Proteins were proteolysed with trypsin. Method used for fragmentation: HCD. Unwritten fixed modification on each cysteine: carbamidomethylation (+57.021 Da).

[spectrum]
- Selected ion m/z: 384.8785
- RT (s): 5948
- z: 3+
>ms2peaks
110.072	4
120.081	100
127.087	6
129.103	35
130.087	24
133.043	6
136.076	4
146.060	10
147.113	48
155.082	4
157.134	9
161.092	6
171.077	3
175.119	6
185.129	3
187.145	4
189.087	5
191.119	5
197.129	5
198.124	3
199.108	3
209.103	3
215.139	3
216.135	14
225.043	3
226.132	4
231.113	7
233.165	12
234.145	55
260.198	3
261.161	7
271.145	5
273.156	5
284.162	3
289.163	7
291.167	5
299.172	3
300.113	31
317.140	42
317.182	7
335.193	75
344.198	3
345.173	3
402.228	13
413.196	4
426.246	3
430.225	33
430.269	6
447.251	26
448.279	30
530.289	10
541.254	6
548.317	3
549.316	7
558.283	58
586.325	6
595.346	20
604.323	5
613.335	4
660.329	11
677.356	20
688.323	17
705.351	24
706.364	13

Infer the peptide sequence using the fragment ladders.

With a charge of 3+, the precursor at m/z 384.8785 amounts to 1151.614 Da as a neutral molecule.

In the y series, reading runs from the C-terminus and begins at water plus a proton (19.018):
y1 147.113: +128.095 = K
y2 234.145: +87.032 = S
y3 335.193: +101.048 = T
y4 448.279: +113.086 = L/I
y5 595.346: +147.067 = F
Delta mass, final y ion to intact peptide (MH+): 557.27 = an unread stretch

b series, read from the N-terminus, starting from a proton (1.007):
b2 317.140: +316.133 = possibly C(+57.02) + R
b3 430.225: +113.085 = L/I
b4 558.283: +128.058 = Q
b5 705.351: +147.068 = F

Combined: [gap 316.133]LQFLTSK. These steps give only the mass of each gap. Mass does not tell L from I, so L stands for either.

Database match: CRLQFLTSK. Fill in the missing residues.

- C[Carbamidomethyl]R: calculated 316.132, observed 316.133
Whole peptide: calculated 1151.612 Da, measured 1151.614.

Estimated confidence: firm, 99%
Annotated peaks: 120.081 -> imm(F), 335.193 -> y3, 558.283 -> b4, 234.145 -> y2, 147.113 -> y1, 317.140 -> b2, 129.103 -> y1-H2O, 430.225 -> b3, 300.113 -> b2-NH3, 448.279 -> y4, 130.087 -> y1-NH3, 705.351 -> b5, 677.356 -> a5, 595.346 -> y5, 688.323 -> b5-NH3, 216.135 -> y2-H2O, 402.228 -> a3, 233.165 -> int(FL-CO), 530.289 -> a4, 261.161 -> int(FL), 317.182 -> y3-H2O, 430.269 -> y4-H2O, 541.254 -> b4-NH3, 133.043 -> a1, 161.092 -> int(TS-CO), 197.129 -> int(LT-H2O), 189.087 -> int(TS), 413.196 -> b3-NH3, 187.145 -> int(LT-CO), 215.139 -> int(LT), 171.077 -> int(TS-H2O)